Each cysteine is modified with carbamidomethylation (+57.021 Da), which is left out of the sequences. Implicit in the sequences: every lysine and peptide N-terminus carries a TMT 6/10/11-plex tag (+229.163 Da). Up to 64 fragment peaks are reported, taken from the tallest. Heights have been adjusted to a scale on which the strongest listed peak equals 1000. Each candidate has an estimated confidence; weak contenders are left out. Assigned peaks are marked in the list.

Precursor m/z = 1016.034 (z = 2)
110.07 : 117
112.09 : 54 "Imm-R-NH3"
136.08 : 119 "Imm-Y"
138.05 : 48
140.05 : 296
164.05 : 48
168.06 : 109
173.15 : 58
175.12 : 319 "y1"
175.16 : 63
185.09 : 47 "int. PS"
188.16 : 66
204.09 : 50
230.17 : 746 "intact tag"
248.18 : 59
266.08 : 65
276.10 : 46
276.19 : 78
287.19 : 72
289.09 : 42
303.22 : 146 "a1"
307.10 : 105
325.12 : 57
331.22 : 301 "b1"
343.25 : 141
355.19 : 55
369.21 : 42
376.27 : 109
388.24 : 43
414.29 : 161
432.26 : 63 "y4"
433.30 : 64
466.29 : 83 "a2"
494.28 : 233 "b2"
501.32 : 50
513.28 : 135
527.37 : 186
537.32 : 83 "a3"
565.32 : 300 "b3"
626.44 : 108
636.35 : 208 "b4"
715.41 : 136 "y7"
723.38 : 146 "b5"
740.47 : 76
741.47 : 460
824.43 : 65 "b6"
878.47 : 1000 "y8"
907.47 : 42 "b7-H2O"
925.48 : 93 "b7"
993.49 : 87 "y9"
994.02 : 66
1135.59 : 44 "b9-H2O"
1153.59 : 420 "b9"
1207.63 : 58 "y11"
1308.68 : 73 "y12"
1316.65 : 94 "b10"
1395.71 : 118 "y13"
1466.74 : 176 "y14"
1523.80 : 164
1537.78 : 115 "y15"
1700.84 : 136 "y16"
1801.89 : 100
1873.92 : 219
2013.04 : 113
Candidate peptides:
1. TYAASTTLDYPSVGSLR (firm)
Mods: only the fixed ones
Calculated monoisotopic mass: 2030.0523 Da
Explained intensity: 60%
Cleavages seen: 12 of 16
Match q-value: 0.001
Protein match: Integrin beta (NEMVEDRAFT_v1g80868, A7RGD5)
Residues: 278-294
Protein's organism: Nematostella vectensis
Stretches of unproven order: P11-V13, G14-L16

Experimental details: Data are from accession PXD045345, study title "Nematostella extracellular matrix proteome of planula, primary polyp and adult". Sampled organism(s): Nematostella vectensis. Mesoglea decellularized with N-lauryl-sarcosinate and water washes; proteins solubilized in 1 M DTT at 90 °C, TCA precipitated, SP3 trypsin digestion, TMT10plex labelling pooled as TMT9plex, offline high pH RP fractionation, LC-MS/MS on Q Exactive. Recorded for this sample: material: decellularized mesoglea (extracellular matrix). Peptides were produced with trypsin as the protease. The measurements were made on Q Exactive.